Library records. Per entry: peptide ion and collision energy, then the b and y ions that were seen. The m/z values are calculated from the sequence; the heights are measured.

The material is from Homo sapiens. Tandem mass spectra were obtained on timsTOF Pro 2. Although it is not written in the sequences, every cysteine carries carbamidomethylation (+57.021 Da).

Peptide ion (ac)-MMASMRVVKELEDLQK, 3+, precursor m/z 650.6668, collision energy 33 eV
> moz:375.66; abundance:60; id:b6^2+
> moz:376.14; abundance:31; id:b3
> moz:388.26; abundance:48; id:y3
> moz:501.78; abundance:54; id:y8^2+
> moz:503.28; abundance:26; id:y4
> moz:603.30; abundance:52; id:b10^2+
> moz:632.33; abundance:6; id:y5
> moz:744.42; abundance:73; id:y12^2+
> moz:745.41; abundance:70; id:y6
> moz:781.87; abundance:37; id:b13^2+
> moz:787.93; abundance:53; id:y13^2+
> moz:823.45; abundance:100; id:y14^2+
> moz:849.38; abundance:11; id:b7
> moz:874.45; abundance:41; id:y7
> moz:888.97; abundance:21; id:y15^2+
> moz:948.45; abundance:23; id:b8
> moz:1002.55; abundance:24; id:y8
> moz:1076.54; abundance:13; id:b9
> moz:1101.61; abundance:50; id:y9
> moz:1205.58; abundance:30; id:b10

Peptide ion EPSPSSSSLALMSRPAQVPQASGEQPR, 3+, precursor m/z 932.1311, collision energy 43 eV
> moz:411.19; abundance:59; id:b4
> moz:672.28; abundance:46; id:b7
> moz:913.46; abundance:27; id:b18^2+
> moz:926.48; abundance:28; id:y17^2+
> moz:962.00; abundance:46; id:y18^2+
> moz:1061.53; abundance:8; id:b21^2+
> moz:1062.05; abundance:100; id:y20^2+
> moz:1187.56; abundance:45; id:b12
> moz:1198.08; abundance:45; id:b24^2+
> moz:1267.64; abundance:10; id:y12

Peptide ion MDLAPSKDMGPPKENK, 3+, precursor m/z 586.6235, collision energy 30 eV
> moz:247.07; abundance:59; id:b2
> moz:261.16; abundance:61; id:y2
> moz:360.16; abundance:41; id:b3
> moz:385.21; abundance:100; id:y7^2+
> moz:431.20; abundance:12; id:b4
> moz:450.73; abundance:74; id:y8^2+
> moz:495.23; abundance:39; id:b9^2+
> moz:508.25; abundance:41; id:y9^2+
> moz:572.26; abundance:53; id:b11^2+
> moz:615.35; abundance:53; id:y5
> moz:615.81; abundance:51; id:y11^2+
> moz:664.34; abundance:58; id:y12^2+
> moz:699.86; abundance:75; id:y13^2+
> moz:712.40; abundance:39; id:y6
> moz:756.40; abundance:47; id:y14^2+
> moz:769.42; abundance:38; id:y7
> moz:806.38; abundance:50; id:b15^2+
> moz:813.91; abundance:53; id:y15^2+
> moz:858.40; abundance:31; id:b8
> moz:900.46; abundance:20; id:y8
> moz:989.44; abundance:23; id:b9
> moz:1015.49; abundance:29; id:y9
> moz:1143.58; abundance:25; id:y10
> moz:1327.67; abundance:12; id:y12
> moz:1398.70; abundance:33; id:y13